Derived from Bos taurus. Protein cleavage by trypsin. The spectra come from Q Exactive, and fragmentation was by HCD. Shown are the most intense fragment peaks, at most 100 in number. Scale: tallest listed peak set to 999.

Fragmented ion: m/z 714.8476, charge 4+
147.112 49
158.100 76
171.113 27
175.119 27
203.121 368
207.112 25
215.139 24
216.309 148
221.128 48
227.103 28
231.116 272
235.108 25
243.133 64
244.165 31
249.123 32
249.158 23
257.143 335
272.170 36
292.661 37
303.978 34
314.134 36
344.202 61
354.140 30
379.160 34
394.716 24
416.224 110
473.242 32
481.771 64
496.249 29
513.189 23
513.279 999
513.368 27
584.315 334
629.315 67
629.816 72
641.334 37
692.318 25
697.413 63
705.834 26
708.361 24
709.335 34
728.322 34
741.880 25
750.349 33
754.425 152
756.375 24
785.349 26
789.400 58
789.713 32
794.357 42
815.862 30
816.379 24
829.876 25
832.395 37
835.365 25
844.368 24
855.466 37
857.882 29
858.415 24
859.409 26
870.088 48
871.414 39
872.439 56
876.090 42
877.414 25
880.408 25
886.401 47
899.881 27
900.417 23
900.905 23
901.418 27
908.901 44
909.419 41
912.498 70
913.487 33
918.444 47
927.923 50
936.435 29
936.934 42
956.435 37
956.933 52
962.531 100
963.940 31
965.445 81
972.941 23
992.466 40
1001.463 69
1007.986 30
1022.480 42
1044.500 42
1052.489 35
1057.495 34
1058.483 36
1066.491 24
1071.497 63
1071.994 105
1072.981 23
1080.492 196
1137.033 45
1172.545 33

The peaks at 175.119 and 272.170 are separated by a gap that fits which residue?
That is a gap of 97.051, so it matches proline (P) (residue mass 97.053).

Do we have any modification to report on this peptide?
No, none.

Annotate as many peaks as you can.
y1 175.119 | y2 272.170 | y4 416.224 | y5 513.279 | y5++ 257.143 | y6 584.315 | y6++ 292.661 | y8 754.425 | y9 855.466 | y10 912.498 | y27+++ 876.090 | b2 231.116 | b3 344.202 | b4 473.242 | b16++ 815.862 | b18++ 908.901 | b19++ 972.941 | b20++ 1001.463 | b22++ 1080.492 | b23++ 1137.033 | b24++ 1172.545 | y5-NH3 496.249 | b14-H2O++ 705.834 | b18-NH3++ 900.417 | b19-H2O++ 963.940 | b20-H2O++ 992.466 | b22-H2O++ 1071.497 | b22-NH3++ 1071.994 | a2 203.121 | int. GL 171.113 | int. LE-CO 215.139 | int. TF-CO 221.128 | int. LE 243.133 | int. TF 249.123

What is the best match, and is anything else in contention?
MVLETFGGDGHARGDSVSQGTGLAPGSPR, probability 0.99

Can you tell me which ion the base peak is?
The peak at m/z 513.279 is the ion y5, which here means the last 5 residues (PGSPR), charge 1+.